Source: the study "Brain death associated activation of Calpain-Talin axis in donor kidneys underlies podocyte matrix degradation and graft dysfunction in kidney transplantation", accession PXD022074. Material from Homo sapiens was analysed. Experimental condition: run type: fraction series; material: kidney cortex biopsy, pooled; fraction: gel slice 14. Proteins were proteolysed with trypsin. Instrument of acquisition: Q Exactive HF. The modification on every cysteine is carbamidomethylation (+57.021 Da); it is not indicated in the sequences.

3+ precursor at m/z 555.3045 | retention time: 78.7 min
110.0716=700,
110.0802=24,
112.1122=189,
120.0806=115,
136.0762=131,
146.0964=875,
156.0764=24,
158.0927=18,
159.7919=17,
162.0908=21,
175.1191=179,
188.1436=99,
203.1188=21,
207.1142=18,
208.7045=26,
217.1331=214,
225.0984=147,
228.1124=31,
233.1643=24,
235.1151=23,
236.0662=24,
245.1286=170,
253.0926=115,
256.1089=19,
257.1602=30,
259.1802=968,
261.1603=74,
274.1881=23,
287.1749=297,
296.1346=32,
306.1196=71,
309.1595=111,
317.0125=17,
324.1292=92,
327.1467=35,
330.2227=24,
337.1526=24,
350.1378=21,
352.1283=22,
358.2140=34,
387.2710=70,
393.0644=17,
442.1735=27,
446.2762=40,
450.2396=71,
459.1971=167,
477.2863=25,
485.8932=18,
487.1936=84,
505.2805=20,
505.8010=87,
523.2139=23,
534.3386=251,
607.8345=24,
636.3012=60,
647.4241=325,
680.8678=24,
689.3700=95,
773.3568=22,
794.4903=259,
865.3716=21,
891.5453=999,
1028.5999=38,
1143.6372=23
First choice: [+26.0157]-LFYADHPFIFLVR [90%]
Modifications: an acetaldehyde adduct on the N-terminus
Explained intensity: 75%
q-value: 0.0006
Labelled peaks: 175.12 = y1, 274.19 = y2, 387.27 = y3, 534.34 = y4, 647.42 = y5, 794.49 = y6, 891.55 = y7, 446.28 = y7 2+, 1028.60 = y8, 1143.64 = y9, 607.83 = y10 2+, 689.37 = y11 2+, 287.17 = b2, 450.24 = b3, 636.30 = b5, 773.36 = b6, 158.09 = y1-NH3, 257.16 = y2-NH3, 112.11 = a1, 259.18 = a2, 217.13 = internal PF-CO, 225.10 = internal DH-CO, 233.16 = internal FI-CO, 245.13 = internal PF, 253.09 = internal DH, 261.16 = internal FI, 324.13 = internal ADH, 358.21 = internal PFI, 487.19 = internal YADH, 505.28 = internal PFIF, 110.07 = H immonium, 120.08 = F immonium, 136.08 = Y immonium